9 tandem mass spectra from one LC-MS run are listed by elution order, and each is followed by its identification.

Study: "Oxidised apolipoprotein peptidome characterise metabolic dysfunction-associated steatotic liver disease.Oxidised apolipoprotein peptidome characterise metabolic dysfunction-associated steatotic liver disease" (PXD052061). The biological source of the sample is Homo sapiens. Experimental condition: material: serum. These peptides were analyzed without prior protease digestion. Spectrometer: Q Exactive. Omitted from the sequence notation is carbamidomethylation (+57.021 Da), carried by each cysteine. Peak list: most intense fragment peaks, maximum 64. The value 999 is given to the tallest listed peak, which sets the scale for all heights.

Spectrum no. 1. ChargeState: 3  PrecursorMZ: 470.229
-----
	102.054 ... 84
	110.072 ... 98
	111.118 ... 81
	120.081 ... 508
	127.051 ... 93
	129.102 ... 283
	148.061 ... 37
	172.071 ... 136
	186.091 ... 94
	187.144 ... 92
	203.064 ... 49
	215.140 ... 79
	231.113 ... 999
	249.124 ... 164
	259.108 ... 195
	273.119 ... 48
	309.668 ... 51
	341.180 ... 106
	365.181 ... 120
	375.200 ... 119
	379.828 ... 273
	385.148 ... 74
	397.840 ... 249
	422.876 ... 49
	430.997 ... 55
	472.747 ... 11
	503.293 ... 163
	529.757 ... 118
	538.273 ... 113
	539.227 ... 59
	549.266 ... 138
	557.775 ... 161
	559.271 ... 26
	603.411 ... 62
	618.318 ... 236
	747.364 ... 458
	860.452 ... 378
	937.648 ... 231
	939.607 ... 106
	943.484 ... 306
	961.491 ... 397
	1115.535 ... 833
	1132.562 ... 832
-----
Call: EFGNTLEDKARE
Probability: 0.99
Not ruled out: n/a
Mods: none; Monoisotopic mass: 1407.6630 Da; Backbone bonds with an ion: 9 of 11; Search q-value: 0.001; Taxon: Homo sapiens; Order not fixed by the main ion series: E1-F2, A10-R11
Ions assigned: 102.054 a1, 120.081 imm(F), 148.061 y1, 172.071 int. GN, 187.144 int. TL-28, 215.140 int. TL, 249.124 a2, 259.108 b2-18, 273.119 int. GNT, 309.668 y5^2, 365.181 y6-18^2, 375.200 y3, 472.747 y8-17^2, 503.293 y4, 529.757 y9-17^2, 538.273 y9^2, 557.775 y10-18^2, 618.318 y5, 747.364 y6, 860.452 y7, 943.484 y8-18, 961.491 y8, 1115.535 y10-17, 1132.562 y10

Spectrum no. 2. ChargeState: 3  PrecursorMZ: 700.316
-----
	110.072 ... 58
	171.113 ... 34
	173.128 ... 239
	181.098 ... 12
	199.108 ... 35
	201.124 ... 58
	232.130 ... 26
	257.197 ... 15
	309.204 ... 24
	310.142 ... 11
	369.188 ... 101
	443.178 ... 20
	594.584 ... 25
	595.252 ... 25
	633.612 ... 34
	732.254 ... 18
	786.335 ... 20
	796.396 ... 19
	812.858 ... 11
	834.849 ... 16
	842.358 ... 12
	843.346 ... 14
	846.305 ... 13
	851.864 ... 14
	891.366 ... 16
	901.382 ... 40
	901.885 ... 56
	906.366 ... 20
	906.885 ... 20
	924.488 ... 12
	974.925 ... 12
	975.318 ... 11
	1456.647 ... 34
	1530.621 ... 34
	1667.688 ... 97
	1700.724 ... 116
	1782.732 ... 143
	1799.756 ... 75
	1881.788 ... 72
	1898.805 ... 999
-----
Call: SLPTEDCENEKEQAVHNV
Probability: 0.99
Not ruled out: n/a
Mods: only the fixed ones; Monoisotopic mass: 2097.9273 Da; Backbone bonds with an ion: 9 of 17; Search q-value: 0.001; Taxon: Homo sapiens; Order not fixed by the main ion series: S1-L2, C7-E10, E12-V15, N17-V18
Ions assigned: 110.072 imm(H), 171.113 int. AV, 173.128 a2, 181.098 int. PT-18, 199.108 int. PT, 201.124 b2, 232.130 y2, 369.188 y3, 443.178 int. PTED, 633.612 y16^3, 732.254 int. PTEDCE, 786.335 y13^2, 796.396 y7, 842.358 y14-17^2, 901.382 y15^2, 901.885 y15^2+i, 924.488 y8, 1456.647 y12, 1700.724 y14, 1881.788 y16-17, 1898.805 y16

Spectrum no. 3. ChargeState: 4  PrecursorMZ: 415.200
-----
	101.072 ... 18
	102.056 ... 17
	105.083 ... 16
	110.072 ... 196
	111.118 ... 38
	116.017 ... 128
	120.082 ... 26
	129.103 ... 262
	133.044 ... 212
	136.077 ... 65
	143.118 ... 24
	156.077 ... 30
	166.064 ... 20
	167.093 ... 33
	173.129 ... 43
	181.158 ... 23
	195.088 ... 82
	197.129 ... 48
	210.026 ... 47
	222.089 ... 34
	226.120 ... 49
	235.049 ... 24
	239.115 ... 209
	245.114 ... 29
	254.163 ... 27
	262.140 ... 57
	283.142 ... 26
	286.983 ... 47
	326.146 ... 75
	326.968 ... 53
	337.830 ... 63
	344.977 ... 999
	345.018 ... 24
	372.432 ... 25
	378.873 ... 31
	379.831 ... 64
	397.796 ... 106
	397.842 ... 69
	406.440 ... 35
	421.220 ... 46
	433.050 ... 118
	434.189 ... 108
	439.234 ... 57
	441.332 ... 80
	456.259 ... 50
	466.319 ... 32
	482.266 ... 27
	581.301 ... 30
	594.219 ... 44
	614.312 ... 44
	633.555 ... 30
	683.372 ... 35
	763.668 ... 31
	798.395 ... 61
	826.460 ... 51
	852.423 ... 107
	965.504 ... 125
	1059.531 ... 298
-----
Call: THSLCPRLVCGDKD
Probability: 0.99
Not ruled out: n/a
Mods: only the fixed ones; Monoisotopic mass: 1656.7712 Da; Backbone bonds with an ion: 9 of 13; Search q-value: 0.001; Taxon: Homo sapiens; Order not fixed by the main ion series: T1-H2, P6-R7, G11-D12, K13-D14
Ions assigned: 110.072 imm(H), 133.044 imm(C(cam)), 239.115 b2, 245.114 y2-17, 262.140 y2, 326.146 b3, 421.220 b4-18, 434.189 y4, 439.234 b4, 466.319 int. PRLV, 594.219 y5, 683.372 int. PRLVCG, 852.423 b7, 965.504 b8, 1059.531 y9

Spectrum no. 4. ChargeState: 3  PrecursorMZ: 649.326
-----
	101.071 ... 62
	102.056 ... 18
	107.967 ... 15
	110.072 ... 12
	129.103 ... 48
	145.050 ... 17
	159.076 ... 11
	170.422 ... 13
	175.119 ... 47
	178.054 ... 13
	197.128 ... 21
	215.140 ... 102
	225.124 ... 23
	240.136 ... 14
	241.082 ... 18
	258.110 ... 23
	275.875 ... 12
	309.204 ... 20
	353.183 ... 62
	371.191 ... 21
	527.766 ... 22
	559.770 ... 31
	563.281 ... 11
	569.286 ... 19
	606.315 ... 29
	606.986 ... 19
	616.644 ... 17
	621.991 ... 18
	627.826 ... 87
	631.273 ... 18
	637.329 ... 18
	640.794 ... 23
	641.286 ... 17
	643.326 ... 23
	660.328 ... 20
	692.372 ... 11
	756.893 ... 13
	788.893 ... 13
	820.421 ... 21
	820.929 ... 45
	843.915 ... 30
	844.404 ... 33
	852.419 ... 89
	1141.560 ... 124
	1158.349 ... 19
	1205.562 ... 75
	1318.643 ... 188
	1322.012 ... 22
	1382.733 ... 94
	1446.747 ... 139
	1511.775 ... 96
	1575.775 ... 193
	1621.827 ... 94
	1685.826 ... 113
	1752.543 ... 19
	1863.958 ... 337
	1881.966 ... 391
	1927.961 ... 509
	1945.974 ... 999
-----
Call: ELQEKLSPLGEEM(ox)RDR
Probability: 0.90
Not ruled out: n/a
Mods: oxidation on M13; Monoisotopic mass: 1944.9575 Da; Backbone bonds with an ion: 8 of 15; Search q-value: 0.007; Taxon: Homo sapiens; Order not fixed by the main ion series: P8-D15
Ions assigned: 101.071 imm(Q), 102.056 a1, 175.119 y1, 215.140 a2, 225.124 b2-18, 353.183 b3-18, 371.191 b3, 527.766 y9-64^2, 559.770 y9^2, 606.315 y15^3, 643.326 p-18^3, 820.421 y14-64^2, 843.915 y14-17^2, 852.419 y14^2, 1141.560 y10-64, 1205.562 y10, 1318.643 y11, 1382.733 y12-64, 1446.747 y12, 1511.775 y13-64, 1575.775 y13, 1685.826 y14-18, 1945.974 p

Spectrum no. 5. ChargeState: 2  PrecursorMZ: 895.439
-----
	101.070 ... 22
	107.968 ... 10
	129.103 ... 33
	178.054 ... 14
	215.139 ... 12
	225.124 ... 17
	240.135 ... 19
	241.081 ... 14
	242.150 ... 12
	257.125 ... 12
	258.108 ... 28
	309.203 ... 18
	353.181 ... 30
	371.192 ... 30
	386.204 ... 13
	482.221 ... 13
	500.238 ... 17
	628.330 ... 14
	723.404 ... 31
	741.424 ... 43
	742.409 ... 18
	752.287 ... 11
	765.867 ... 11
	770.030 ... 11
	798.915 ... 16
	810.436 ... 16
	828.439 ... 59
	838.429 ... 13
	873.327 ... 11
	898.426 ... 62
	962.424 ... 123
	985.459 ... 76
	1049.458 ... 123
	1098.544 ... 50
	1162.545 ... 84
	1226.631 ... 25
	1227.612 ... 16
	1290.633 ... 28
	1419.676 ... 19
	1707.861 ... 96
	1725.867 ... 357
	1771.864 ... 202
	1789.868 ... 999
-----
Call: ELQEKLSPLGEEM(ox)RD
Probability: 0.90
Not ruled out: n/a
Mods: oxidation on M13; Monoisotopic mass: 1788.8564 Da; Backbone bonds with an ion: 6 of 14; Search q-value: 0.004; Taxon: Homo sapiens; Order not fixed by the main ion series: E1-Q3, P8-L9, G10-D15
Ions assigned: 101.070 imm(Q), 215.139 a2, 225.124 b2-18, 353.181 b3-18, 371.192 b3, 386.204 int. QEK, 482.221 b4-18, 500.238 b4, 628.330 b5, 723.404 b6-18, 752.287 y6, 810.436 b7-18, 828.439 b7, 898.426 y8-64, 962.424 y8, 985.459 y9-64, 1049.458 y9, 1098.544 y10-64, 1162.545 y10, 1226.631 y11-64, 1290.633 y11, 1419.676 y12, 1789.868 p

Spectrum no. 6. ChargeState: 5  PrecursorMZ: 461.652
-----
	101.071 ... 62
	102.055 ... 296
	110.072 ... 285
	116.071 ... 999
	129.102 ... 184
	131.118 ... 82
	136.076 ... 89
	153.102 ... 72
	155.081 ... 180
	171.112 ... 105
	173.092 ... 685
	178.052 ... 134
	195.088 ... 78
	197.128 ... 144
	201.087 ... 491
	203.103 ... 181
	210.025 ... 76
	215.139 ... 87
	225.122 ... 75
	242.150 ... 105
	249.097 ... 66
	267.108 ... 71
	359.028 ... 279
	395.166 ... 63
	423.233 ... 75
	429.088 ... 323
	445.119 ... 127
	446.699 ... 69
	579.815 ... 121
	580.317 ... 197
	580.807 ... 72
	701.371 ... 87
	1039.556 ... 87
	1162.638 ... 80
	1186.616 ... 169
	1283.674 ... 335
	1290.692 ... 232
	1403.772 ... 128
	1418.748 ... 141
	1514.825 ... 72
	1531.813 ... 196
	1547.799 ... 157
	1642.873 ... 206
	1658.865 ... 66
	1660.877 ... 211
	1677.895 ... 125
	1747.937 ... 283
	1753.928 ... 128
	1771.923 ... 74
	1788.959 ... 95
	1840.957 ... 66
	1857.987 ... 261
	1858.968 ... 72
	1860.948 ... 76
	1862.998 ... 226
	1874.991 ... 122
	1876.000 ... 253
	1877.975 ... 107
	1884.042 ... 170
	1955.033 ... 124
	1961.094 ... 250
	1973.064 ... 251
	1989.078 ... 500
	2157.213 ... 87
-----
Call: AELQEGARQKLHELQEKLSP
Probability: 0.90
Not ruled out: n/a
Mods: none; Monoisotopic mass: 2303.2234 Da; Backbone bonds with an ion: 7 of 19; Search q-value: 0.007; Taxon: Homo sapiens; Order not fixed by the main ion series: A1-E2, L3-Q4, E5-L14, Q15-E16
Ions assigned: 101.071 imm(Q), 102.055 imm(E), 110.072 imm(H), 116.071 y1, 173.092 a2, 201.087 b2, 203.103 y2, 701.371 y6, 1860.948 b16, 1862.998 y16, 1973.064 y17-18, 1989.078 b17

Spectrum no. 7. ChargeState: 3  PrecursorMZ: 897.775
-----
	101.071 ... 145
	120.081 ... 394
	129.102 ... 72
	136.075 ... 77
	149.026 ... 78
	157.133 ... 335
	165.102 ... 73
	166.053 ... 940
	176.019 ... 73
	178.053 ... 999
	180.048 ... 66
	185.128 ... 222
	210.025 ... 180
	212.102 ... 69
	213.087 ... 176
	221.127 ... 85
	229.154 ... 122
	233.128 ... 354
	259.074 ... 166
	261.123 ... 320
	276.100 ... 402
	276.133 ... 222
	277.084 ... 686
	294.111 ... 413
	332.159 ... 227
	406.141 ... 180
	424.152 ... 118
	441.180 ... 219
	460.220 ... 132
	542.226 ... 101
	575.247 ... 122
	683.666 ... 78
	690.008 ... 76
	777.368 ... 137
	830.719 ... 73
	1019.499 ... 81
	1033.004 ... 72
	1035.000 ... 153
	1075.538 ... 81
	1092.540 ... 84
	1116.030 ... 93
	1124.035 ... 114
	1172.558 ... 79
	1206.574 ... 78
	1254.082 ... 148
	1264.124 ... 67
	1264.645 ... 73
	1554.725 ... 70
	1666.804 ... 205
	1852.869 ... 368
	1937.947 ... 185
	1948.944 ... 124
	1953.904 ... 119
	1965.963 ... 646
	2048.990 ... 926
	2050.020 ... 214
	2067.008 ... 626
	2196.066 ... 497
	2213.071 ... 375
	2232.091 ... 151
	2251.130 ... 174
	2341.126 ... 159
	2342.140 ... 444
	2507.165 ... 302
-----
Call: LAPYAQDTQEKLNHQLEGLTFQM(ox)
Probability: 0.90
Not ruled out: n/a
Mods: oxidation on M23; Monoisotopic mass: 2690.3010 Da; Backbone bonds with an ion: 6 of 22; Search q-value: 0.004; Taxon: Homo sapiens; Order not fixed by the main ion series: L1-A2, P3-Y4, A5-L19
Ions assigned: 101.071 imm(Q), 120.081 imm(F), 136.075 imm(Y), 157.133 a2, 166.053 y1, 185.128 b2, 276.100 y2-18, 277.084 y2-17, 294.111 y2, 332.159 int. APY, 424.152 y3-17, 441.180 y3, 460.220 int. PYAQ, 542.226 y4, 575.247 int. PYAQD, 1075.538 b19^2, 1124.035 y19^2, 1254.082 y21^2, 2251.130 b20, 2507.165 y21

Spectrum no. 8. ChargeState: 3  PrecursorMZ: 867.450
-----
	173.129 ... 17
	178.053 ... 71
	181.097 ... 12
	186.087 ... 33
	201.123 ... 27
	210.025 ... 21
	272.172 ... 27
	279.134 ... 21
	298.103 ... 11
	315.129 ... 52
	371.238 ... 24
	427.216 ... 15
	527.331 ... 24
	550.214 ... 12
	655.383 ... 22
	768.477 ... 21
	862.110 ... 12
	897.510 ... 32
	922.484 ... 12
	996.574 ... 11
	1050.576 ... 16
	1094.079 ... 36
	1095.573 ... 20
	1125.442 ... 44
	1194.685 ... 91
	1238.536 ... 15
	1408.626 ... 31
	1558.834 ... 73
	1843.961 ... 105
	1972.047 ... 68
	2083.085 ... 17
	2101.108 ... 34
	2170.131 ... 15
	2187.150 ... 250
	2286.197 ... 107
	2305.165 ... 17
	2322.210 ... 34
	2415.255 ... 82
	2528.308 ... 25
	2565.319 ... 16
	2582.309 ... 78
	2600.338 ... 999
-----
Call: ANEVSQKIGDNLRELQQRLEPY
Probability: 0.90
Not ruled out: n/a
Mods: none; Monoisotopic mass: 2599.3354 Da; Backbone bonds with an ion: 7 of 21; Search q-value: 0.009; Taxon: Homo sapiens; Order not fixed by the main ion series: A1-N2, S5-Q6, I8-D10, N11-E20, P21-Y22
Ions assigned: 186.087 b2, 279.134 y2, 298.103 b3-17, 315.129 b3, 922.484 y15^2, 1094.079 y18^2, 1558.834 y12, 1843.961 y15, 1972.047 y16, 2083.085 y17-17, 2170.131 y18-17, 2187.150 y18, 2322.210 b20, 2415.255 y20, 2600.338 p

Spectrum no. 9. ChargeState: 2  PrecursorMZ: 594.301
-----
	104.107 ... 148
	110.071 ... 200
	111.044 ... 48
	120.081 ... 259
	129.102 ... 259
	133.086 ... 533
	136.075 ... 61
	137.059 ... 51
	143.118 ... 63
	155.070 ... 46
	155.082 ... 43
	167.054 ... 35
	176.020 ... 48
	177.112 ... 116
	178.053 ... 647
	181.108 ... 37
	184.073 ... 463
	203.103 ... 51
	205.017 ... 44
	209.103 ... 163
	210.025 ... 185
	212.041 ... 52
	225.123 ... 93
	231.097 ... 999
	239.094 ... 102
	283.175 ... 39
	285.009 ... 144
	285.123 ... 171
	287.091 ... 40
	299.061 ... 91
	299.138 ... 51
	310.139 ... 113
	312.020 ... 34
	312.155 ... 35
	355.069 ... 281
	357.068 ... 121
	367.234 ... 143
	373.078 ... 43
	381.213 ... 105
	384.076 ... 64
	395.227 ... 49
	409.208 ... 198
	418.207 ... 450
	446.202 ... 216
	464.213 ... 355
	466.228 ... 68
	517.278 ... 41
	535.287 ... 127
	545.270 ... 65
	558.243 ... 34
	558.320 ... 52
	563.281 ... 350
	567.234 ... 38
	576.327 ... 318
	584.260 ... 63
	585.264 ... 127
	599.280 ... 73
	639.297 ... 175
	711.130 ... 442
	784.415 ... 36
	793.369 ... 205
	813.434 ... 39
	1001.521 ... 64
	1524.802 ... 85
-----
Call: (pyro)-QLGLPGPPDVPD
Probability: 0.90
Not ruled out: n/a
Mods: cyclisation to pyroglutamate on the N-terminus; Monoisotopic mass: 1186.5870 Da; Backbone bonds with an ion: 4 of 11; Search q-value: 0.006; Taxon: Homo sapiens; Order not fixed by the main ion series: Q1-L2, G3-L4, P5-G6, P7-V10, P11-D12
Ions assigned: 225.123 b2, 231.097 y2, 312.155 y3-18, 367.234 a4, 395.227 b4, 639.297 y6, 793.369 y8